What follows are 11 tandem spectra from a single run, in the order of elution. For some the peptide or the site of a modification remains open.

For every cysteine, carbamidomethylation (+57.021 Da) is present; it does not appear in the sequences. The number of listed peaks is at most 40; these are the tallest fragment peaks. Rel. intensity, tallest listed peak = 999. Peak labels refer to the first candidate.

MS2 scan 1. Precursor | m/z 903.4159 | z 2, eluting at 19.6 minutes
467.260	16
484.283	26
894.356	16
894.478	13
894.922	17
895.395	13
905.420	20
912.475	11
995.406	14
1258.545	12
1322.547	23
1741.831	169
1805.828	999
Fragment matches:
- y8+, 894.356
- y9+, 995.406
- y12+, 1322.547
- b4+, 484.283
- b8+, 912.475
- y12-CH4SO+, 1258.545
- b4-NH3+, 467.260
- prec+, 1805.828
Assignment: KQLNPTETGEM(+15.99)VDGDR
Assignment confidence: possible, 60%
Other possibilities: none in contention

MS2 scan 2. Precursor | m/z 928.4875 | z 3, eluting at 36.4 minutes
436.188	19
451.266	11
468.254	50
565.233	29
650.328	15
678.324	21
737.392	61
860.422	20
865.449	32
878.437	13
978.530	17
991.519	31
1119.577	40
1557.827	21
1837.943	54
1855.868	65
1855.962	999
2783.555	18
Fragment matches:
- y4+, 468.254
- y7+, 737.392
- y8+, 865.449
- y9+, 978.530
- y14+, 1557.827
Assignment: YRVPYFKSGQHELSLIQPTAPHSK
Assignment confidence: possible, 60%
Other possibilities: none in contention

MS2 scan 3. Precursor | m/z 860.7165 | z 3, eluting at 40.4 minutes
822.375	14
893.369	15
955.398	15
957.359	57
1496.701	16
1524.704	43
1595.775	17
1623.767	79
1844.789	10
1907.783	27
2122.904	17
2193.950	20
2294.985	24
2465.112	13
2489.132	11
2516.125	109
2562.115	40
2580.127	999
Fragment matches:
- y7+, 957.359
- y16+, 1907.783
- y18+, 2122.904
- y19+, 2193.950
- y20+, 2294.985
- y22+, 2465.112
- y22+++, 822.375
- b15+, 1524.704
- b16+, 1623.767
- y7-CH4SO+, 893.369
- a15+, 1496.701
- a16+, 1595.775
- prec+, 2580.127
Assignment: DGITASKPEGTGWSHVPM(+15.99)CM(+15.99)QMK
Assignment confidence: unlikely, 30%
Other possibilities: DGITASKPEGTGWSHVPM(+15.99)CMQM(+15.99)K, unlikely, 30%; DGITASKPEGTGWSHVPMCM(+15.99)QM(+15.99)K, unlikely, 25%
Too few site-determining ions to place the modification firmly.

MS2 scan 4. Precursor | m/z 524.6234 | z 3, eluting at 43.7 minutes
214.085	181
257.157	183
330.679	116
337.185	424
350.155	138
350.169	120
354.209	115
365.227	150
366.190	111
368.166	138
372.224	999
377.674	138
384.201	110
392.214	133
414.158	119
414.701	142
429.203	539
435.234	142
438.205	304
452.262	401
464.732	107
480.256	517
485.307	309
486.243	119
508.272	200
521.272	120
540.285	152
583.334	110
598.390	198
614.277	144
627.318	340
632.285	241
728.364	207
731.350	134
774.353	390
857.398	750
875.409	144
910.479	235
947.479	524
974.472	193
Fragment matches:
- y3+, 372.224
- y4+, 485.307
- y5+, 598.390
- b4+, 480.256
- b5+, 627.318
- b6+, 774.353
- b7+, 875.409
- b7++, 438.205
- b8+, 974.472
- y2-H2O+, 257.157
- y3-H2O+, 354.209
- b7-H2O+, 857.398
- b7-H2O++, 429.203
- b8-CH4SO+, 910.479
- a4+, 452.262
- internal KVH, 365.227
- internal VHF, 384.201
Assignment: DKVHFM(+15.99)TVLLPQK
Assignment confidence: confident, 99%
Other possibilities: none in contention
Theoretical neutral mass: 1570.8541 Da
Backbone bonds with an ion: 7 of 12
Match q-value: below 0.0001

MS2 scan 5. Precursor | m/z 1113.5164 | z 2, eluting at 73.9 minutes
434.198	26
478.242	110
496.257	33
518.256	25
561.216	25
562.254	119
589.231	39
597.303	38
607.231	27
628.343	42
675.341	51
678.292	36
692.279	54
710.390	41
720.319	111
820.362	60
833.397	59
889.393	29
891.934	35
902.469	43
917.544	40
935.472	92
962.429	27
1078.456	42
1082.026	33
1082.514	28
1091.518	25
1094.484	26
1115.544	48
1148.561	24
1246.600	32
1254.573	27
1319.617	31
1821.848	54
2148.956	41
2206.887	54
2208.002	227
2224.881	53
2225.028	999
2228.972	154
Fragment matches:
- y3+, 496.257
- y4+, 597.303
- y5+, 710.390
- y9+, 1148.561
- y11+, 1319.617
- y16+, 1821.848
- b5+, 518.256
- b6+, 678.292
- b8+, 820.362
- b11+, 1078.456
- y3-H2O+, 478.242
- b9-H2O+, 889.393
Assignment: TATMLCAASGNPDPEITWYK
Assignment confidence: probable, 90%
Other possibilities: none in contention
Theoretical neutral mass: 2225.0133 Da
Backbone bonds with an ion: 9 of 19
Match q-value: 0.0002

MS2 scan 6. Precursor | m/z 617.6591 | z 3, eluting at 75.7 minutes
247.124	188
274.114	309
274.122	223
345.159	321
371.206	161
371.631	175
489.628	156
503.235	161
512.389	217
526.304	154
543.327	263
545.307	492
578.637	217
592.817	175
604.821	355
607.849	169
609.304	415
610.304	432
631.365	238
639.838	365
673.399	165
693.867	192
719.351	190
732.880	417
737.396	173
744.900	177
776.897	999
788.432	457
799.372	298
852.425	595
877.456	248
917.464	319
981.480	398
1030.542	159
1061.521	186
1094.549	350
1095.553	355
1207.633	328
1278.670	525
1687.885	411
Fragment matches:
- y5+, 609.304
- y6+, 737.396
- y7+, 852.425
- y9+, 1094.549
- y10+, 1207.633
- y11+, 1278.670
- y11++, 639.838
- y12++, 732.880
- y5-CH4SO+, 545.307
- y6-CH4SO+, 673.399
- y7-CH4SO+, 788.432
- y8-CH4SO+, 917.464
- internal WAL, 371.206
- y9+ M+1, 1095.553
Assignment: VSISWALLEDKPM(+15.99)FAK
Assignment confidence: confident, 99%
Other possibilities: none in contention
Theoretical neutral mass: 1849.9648 Da
Backbone bonds with an ion: 7 of 15
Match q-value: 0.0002

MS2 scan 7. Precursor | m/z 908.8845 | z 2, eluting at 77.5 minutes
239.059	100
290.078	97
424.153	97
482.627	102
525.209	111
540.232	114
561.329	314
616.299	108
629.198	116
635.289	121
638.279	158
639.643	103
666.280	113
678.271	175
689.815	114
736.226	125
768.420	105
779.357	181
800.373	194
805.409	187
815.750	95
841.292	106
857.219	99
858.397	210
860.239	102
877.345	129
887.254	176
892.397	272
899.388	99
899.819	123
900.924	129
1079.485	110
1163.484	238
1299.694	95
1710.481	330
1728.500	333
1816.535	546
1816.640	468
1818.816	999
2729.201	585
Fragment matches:
- b3+, 424.153
- b5+, 666.280
- b6+, 779.357
- b9+, 1079.485
Assignment: M(+15.99)EFEILNEGLCEEST
Assignment confidence: probable, 90%
Other possibilities: none in contention
Theoretical neutral mass: 1815.7543 Da
Backbone bonds with an ion: 4 of 14
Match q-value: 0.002

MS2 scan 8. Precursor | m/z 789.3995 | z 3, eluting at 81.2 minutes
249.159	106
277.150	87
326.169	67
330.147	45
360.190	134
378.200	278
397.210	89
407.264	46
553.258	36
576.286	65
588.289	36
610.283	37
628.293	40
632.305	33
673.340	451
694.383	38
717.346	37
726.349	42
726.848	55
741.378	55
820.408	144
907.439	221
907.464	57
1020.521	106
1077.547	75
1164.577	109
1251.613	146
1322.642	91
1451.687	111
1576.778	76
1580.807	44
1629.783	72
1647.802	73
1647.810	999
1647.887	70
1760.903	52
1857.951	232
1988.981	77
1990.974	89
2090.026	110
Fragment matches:
- y4+, 576.286
- y5+, 673.340
- y6+, 820.408
- y7+, 907.439
- y8+, 1020.521
- y9+, 1077.547
- y10+, 1164.577
- y11+, 1251.613
- y12+, 1322.642
- y13+, 1451.687
- y13++, 726.349
- y15+, 1647.810
- y16+, 1760.903
- y17+, 1857.951
- y18+, 1988.981
- y19+, 2090.026
- b2+, 277.150
- b3+, 378.200
- y13-H2O++, 717.346
- y15-H2O+, 1629.783
- b3-H2O+, 360.190
- b5-H2O+, 588.289
- a2+, 249.159
- internal PVE, 326.169
- internal TMP, 330.147
- internal PVEA, 397.210
- internal PIPV, 407.264
- y13++ M+1, 726.848
Assignment: YLTMPIPVEASSGLSFPTHYR
Assignment confidence: confident, 99%
Other possibilities: none in contention
Theoretical neutral mass: 2365.1777 Da
Backbone bonds with an ion: 15 of 20
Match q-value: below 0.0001

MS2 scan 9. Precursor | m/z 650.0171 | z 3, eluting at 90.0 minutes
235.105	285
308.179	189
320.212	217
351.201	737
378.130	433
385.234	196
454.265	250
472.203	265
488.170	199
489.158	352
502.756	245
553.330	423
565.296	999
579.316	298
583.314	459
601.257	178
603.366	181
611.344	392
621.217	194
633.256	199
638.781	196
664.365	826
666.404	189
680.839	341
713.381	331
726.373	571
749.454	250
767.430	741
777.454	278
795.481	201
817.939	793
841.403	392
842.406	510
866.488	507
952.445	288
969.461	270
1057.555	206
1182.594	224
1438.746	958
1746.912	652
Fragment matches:
- y3+, 351.201
- y5+, 579.316
- y6+, 726.373
- y7+, 841.403
- y8+, 969.461
- y12+, 1438.746
- y14++, 817.939
- b7+, 767.430
- b8+, 866.488
- y8-NH3+, 952.445
- internal DFD, 378.130
- internal EPVK, 454.265
- internal PVKEV, 553.330
Assignment: AIEPVKEVIQDFDIFGK
Assignment confidence: confident, 99%
Other possibilities: none in contention
Theoretical neutral mass: 1947.0353 Da
Backbone bonds with an ion: 9 of 16
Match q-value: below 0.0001

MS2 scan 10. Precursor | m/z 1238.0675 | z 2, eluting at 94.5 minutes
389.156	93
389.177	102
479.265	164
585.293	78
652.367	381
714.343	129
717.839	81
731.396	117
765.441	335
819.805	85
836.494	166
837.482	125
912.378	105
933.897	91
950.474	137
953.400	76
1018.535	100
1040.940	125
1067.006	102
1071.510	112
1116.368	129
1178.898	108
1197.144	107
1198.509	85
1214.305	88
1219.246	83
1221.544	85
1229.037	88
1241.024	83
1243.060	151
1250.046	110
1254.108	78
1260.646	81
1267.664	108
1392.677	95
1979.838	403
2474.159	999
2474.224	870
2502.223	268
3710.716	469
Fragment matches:
- y17++, 912.378
- y19+, 1979.838
- y20++, 1040.940
- b7+, 652.367
- b8+, 765.441
- b9+, 836.494
- y4-NH3+, 389.177
- y18-NH3++, 953.400
- prec-H2O++, 1229.037
Assignment: (-17.03)-QGLLTGVLANQWVDDSGCGDSSGR
Assignment confidence: possible, 60%
Other possibilities: none in contention

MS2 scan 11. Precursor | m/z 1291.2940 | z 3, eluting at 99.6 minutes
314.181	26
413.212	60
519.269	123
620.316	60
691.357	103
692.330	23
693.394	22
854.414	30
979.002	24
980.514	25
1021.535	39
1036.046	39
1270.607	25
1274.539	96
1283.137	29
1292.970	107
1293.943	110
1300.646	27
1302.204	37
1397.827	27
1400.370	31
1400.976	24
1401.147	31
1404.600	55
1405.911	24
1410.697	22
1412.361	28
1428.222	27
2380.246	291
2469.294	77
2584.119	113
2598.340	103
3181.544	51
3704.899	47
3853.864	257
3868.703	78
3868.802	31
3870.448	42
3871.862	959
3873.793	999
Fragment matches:
- y4+, 519.269
- y5+, 620.316
- y6+, 691.357
- y7+, 854.414
- y11+, 1274.539
- b4+, 413.212
- b10+, 1021.535
- b24+, 2469.294
- b25+, 2598.340
- b30+, 3181.544
- b7-NH3+, 692.330
- b23-H2O+, 2380.246
- prec+, 3871.862
Assignment: ANQVPQAQAISVETTAYALLQTVAEGDM(+15.99)TYATCIAR
Assignment confidence: possible, 60%
Other possibilities: none in contention

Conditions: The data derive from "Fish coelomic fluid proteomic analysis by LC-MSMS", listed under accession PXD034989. Protease used: trypsin. Analysis was carried out on timsTOF Pro.